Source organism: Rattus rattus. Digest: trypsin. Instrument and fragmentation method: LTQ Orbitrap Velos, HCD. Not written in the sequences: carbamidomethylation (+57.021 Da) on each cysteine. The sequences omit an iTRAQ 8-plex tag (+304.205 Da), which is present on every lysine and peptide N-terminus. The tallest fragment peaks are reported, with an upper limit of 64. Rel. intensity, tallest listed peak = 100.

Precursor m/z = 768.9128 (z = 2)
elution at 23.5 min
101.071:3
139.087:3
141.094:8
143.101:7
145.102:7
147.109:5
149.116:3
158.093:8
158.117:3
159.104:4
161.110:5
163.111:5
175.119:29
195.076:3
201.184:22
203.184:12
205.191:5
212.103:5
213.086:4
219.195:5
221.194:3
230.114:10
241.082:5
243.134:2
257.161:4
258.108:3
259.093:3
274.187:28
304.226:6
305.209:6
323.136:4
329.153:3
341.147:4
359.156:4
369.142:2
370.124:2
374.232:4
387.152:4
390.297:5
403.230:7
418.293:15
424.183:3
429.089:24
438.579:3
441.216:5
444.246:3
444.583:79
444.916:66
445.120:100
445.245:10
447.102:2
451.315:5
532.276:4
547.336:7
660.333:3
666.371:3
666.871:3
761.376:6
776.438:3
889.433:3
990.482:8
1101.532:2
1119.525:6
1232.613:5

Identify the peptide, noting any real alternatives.
  IETQTQEEVR, 99%

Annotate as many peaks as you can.
Imm-Q (101.071); y1-NH3 (158.093); y1 (175.119); y2-NH3 (257.161); y2 (274.187); whole tag (305.209); internal-ETQ-H2O (341.147); internal-ETQ (359.156); internal-QEE-H2O (369.142); internal-QEE (387.152); a1 (390.297); y3 (403.230); b1 (418.293); y4 (532.276); b2 (547.336); y5 (660.333); y6 (761.376); b4 (776.438); y7 (889.433); y8 (990.482); y9-H2O (1101.532); y9 (1119.525)

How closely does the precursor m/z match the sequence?
The calculated m/z comes out at 768.9122, for an error of +0.8 ppm.